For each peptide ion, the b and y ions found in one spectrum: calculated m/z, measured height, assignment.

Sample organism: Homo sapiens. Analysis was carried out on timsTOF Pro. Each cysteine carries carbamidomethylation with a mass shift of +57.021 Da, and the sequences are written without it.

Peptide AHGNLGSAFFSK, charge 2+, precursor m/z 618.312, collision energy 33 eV
266.125,100% (b3)
381.213,57% (y3)
493.252,71% (b5)
528.282,55% (y4)
637.305,65% (b7)
686.351,32% (y6)
708.342,34% (b8)
743.372,82% (y7)
855.411,34% (b9)
856.456,51% (y8)
970.499,34% (y9)
1002.479,38% (b10)
1027.521,75% (y10)

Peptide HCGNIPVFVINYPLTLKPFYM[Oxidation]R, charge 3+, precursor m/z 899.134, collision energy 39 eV
298.097,21% (b2)
322.154,66% (y2)
340.153,86% (b6 2+)
355.118,21% (b3)
389.687,70% (b7 2+)
463.221,79% (b8 2+)
469.161,58% (b4)
512.755,82% (b9 2+)
569.297,80% (b10 2+)
582.245,100% (b5)
626.319,51% (b11 2+)
641.355,57% (y10 2+)
707.850,89% (b12 2+)
722.886,64% (y11 2+)
729.339,45% (y5)
778.366,99% (b7)
779.908,60% (y12 2+)
857.434,25% (y6)
863.443,42% (b15 2+)
885.984,10% (y14 2+)
925.435,46% (b8)
970.518,26% (y7)
1024.503,31% (b9)
1057.579,65% (y17 2+)
1137.587,21% (b10)
1199.653,49% (y20 2+)
1279.669,77% (y21 2+)
1281.702,42% (y10)
1414.694,43% (b12)

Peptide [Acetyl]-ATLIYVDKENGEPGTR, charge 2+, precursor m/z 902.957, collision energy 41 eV
328.187,44% (b3)
430.241,32% (y4)
441.271,44% (b4)
604.334,100% (b5)
616.305,54% (y6)
730.348,32% (y7)
859.390,53% (y8)
987.485,63% (y9)
1102.512,100% (y10)
1201.581,37% (y11)
1364.644,22% (y12)

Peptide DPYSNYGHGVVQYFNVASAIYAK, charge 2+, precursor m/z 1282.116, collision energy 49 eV
381.213,64% (y3)
652.366,45% (y6)
723.404,94% (y7)
740.289,53% (b6)
934.369,42% (b8)
1189.527,36% (b11)
1317.586,100% (b12)

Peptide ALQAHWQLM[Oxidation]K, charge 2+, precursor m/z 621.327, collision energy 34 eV
294.148,67% (y2)
313.187,46% (b3)
384.224,39% (b4)
407.232,59% (y3)
521.283,80% (b5)
535.291,100% (y4)
707.362,8% (b6)
721.370,35% (y5)
835.421,42% (b7)
858.429,69% (y6)
929.466,60% (y7)
948.505,28% (b8)
1095.540,43% (b9)

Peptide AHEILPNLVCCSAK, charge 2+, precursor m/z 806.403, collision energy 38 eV
209.103,31% (b2)
305.182,16% (y3)
338.146,77% (b3)
451.230,100% (b4)
465.213,15% (y4)
564.314,71% (b5)
625.243,36% (y5)
661.367,22% (b6)
724.312,15% (y6)
775.410,18% (b7)
837.396,9% (y7)
888.494,3% (b8)
951.439,11% (y8)
987.562,6% (b9)
1048.491,63% (y9)
1147.593,10% (b10)
1161.575,34% (y10)
1274.660,6% (y11)
1403.702,17% (y12)